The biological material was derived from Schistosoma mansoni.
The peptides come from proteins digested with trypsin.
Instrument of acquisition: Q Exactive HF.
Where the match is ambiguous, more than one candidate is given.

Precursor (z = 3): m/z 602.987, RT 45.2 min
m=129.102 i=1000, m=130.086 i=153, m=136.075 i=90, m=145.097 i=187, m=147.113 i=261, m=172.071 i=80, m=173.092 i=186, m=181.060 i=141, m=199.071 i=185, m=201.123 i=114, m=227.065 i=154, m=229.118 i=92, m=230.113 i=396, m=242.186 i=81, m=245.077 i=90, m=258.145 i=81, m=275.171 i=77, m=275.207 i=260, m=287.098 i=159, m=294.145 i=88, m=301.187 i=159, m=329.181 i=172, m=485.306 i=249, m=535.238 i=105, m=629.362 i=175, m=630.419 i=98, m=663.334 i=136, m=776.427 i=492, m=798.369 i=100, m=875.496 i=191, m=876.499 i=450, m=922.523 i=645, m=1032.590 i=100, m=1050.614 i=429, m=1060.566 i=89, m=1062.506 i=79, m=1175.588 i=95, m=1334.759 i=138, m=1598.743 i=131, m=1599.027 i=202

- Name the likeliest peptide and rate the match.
  1) EDLDGNIKYEELIKK (99%)

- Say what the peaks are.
    147.113 y1
  275.207 y2
  630.419 y5
  922.523 y7
  1050.614 y8
  1334.759 y11
  245.077 b2
  129.102 y1-H2O
  130.086 y1-NH3
  227.065 b2-H2O
  287.098 int DGN
  535.238 int YEEL
  136.075 imm Y
Probably co-isolated: TAGVVFGSPIQK (2+), giving b2 173.092, b3 230.113, y2 275.171, b4 329.181, y4 485.306, y6 629.362, y7 776.427, y8 875.496